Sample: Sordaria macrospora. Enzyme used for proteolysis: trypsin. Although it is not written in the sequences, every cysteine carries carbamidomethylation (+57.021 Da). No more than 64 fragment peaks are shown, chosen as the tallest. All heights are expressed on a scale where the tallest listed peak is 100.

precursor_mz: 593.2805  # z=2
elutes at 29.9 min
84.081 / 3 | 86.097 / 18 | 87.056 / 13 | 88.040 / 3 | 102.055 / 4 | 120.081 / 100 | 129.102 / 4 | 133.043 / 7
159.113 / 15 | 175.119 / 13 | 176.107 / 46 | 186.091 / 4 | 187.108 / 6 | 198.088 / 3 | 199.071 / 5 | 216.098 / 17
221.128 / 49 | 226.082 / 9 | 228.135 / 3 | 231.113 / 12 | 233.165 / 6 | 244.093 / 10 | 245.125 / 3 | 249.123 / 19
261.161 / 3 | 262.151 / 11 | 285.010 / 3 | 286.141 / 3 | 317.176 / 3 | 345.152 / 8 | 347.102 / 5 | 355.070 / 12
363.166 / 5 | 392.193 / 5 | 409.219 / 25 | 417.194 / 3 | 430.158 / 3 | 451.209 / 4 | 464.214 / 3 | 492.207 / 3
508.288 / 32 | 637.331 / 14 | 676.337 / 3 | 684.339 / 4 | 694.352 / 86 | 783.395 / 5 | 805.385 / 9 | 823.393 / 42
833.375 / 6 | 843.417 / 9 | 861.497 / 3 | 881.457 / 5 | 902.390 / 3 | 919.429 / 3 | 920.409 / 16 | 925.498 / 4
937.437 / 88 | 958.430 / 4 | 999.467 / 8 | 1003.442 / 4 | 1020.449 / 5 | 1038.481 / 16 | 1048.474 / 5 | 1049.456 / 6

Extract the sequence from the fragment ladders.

Taking the precursor at m/z 593.2805 with its charge of 2+, we get a neutral mass of 1184.546 Da.

From the C-terminus, the y series, with water plus one proton (19.018) as its origin:
y1 175.119: +156.101 = R
y2 262.151: +87.032 = S
y3 409.219: +147.068 = F
y4 508.288: +99.069 = V
y5 637.331: +129.043 = E
y6 694.352: +57.021 = G
y7 823.393: +129.041 = E
y8 937.437: +114.044 = N
y9 1038.481: +101.044 = T
The gap from the last y ion to the whole peptide (MH+) is 147.07, which corresponds to F

b series, read from the N-terminus, starting from a proton (1.007):
b2 249.123: +248.116 = a gap (could be F + T, in either order)
b3 363.166: +114.043 = N
b4 492.207: +129.041 = E

Result: FTNEGEVFSR, 1184.546 Da (calculated).

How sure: secure
Peak annotations: 87.056 imm(N), 102.055 imm(E), 120.081 imm(F), 175.119 y1, 198.088 TN-18 internal, 216.098 TN internal, 221.128 a2, 226.082 NE-18 internal, 231.113 b2-18, 244.093 NE internal, 245.125 y2-17, 249.123 b2, 262.151 y2, 286.141 GEV internal, 345.152 b3-18, 363.166 b3, 392.193 y3-17, 409.219 y3, 430.158 NEGE internal, 464.214 a4, 492.207 b4, 508.288 y4, 637.331 y5, 676.337 y6-18, 694.352 y6, 805.385 y7-18, 823.393 y7, 919.429 y8-18, 920.409 y8-17, 937.437 y8, 1038.481 y9